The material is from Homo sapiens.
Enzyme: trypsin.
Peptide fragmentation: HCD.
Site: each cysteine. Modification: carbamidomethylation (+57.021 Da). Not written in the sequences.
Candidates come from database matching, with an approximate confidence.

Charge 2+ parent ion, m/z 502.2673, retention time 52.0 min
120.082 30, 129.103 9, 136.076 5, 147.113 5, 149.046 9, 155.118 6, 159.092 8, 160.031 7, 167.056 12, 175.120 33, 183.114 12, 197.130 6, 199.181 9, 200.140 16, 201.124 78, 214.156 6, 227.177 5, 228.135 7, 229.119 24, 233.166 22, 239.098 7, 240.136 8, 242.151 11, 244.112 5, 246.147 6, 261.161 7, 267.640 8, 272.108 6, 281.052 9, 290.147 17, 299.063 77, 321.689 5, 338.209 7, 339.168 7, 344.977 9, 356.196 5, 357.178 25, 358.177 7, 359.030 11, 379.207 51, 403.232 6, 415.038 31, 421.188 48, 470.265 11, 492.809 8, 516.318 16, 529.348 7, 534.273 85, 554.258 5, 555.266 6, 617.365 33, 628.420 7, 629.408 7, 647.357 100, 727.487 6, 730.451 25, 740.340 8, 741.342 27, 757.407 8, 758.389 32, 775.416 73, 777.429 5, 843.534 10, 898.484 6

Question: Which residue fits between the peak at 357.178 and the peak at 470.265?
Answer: Peak-to-peak difference 113.087; matches leucine or isoleucine (L/I), residue mass 113.084.

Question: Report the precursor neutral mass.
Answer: 1002.520 Da [(m/z − 1.00728) × 2].

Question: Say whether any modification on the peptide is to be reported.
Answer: Yes, it has deamidation on N1.

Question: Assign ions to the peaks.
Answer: 175.120 y1, 290.147 y2, 421.188 y3, 534.273 y4, 267.640 y4^2, 647.357 y5, 775.416 y6, 229.119 b2, 357.178 b3, 470.265 b4, 757.407 y6-H2O, 758.389 y6-NH3, 379.207 y6-H2O^2, 339.168 b3-H2O, 201.124 a2, 199.181 int. LL-CO, 214.156 int. LQ-CO, 227.177 int. LL, 242.151 int. LQ

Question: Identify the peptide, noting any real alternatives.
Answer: {"N(+0.98)LQLLMDR": "very high"}

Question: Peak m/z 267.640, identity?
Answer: The ion at m/z 267.640 is y4^2, corresponding to the last 4 residues (LMDR), charge 2+.

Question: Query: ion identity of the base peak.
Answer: m/z 647.357 is labelled y5, which refers to the last 5 residues (LLMDR), charge 1+.

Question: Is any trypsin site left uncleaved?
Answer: None present.

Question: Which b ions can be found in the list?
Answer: b2, b3 and b4.